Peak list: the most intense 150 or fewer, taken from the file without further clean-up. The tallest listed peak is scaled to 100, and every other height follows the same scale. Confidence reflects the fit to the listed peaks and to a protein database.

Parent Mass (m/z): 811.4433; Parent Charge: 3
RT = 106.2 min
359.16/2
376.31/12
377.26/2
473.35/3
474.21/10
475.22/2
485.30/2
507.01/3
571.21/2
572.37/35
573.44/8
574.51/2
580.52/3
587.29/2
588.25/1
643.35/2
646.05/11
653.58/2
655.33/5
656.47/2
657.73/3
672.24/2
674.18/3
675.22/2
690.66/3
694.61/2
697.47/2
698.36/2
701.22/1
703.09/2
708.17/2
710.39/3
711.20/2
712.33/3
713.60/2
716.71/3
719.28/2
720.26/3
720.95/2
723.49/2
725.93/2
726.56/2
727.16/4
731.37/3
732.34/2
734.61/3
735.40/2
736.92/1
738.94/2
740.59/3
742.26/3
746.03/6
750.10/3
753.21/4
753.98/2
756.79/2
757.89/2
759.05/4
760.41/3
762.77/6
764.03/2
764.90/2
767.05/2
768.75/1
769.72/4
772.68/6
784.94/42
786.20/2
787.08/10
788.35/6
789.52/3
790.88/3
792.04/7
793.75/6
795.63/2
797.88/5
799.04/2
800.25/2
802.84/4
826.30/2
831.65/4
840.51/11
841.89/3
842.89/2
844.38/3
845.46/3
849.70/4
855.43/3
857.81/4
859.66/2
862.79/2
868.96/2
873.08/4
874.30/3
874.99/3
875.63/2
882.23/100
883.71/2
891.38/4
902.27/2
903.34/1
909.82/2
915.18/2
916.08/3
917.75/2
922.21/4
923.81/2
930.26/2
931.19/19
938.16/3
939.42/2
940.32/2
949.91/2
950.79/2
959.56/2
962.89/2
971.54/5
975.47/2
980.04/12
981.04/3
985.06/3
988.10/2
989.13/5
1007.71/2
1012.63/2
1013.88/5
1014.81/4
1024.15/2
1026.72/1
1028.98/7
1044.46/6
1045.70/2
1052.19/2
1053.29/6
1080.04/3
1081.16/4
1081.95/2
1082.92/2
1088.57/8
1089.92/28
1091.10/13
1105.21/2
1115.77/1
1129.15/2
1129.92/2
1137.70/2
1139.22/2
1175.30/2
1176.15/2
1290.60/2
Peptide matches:
  [TMT6plex]-EDLSGIAEMFK[TMT6plex]T[Phospho]PVK[TMT6plex] - almost certain
Modified residues: a TMT 6/10/11-plex tag on the N-terminus, a TMT 6/10/11-plex tag on K11, phosphorylation on T12 and a TMT 6/10/11-plex tag on K15
Theoretical neutral mass: 2431.3042 Da
Precursor error: +1.6 ppm
Bonds covered: 7 of 14
Organism: Homo sapiens
Neutral mass: 2431.308 Da
Order not shown by the fragments: E1-D2, L3-G5, A7-E8, M9-K11, P13-V14
Fragment annotation:
ion	m/z
y1	376.31
y1 iso1	377.26
b2	474.21
y3	572.37
y3 iso1	573.44
y7-H3PO4++	646.05
y4-H3PO4	655.33
y4-H3PO4 iso1	656.47
b5	731.37
b5 iso1	732.34
b11++	840.51
b6	844.38
b12-H3PO4++	882.23
b12++ or y13-H3PO4++	931.19
y13++ or b14-H3PO4++	980.04
y5-H3PO4	1012.63
b8	1044.46

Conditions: Organism(s): Homo sapiens. Proteolytic enzyme: trypsin. MS2 spectra: CID, acquired on Orbitrap Fusion Lumos. MS2 resolution: low (0.5 m/z tolerance).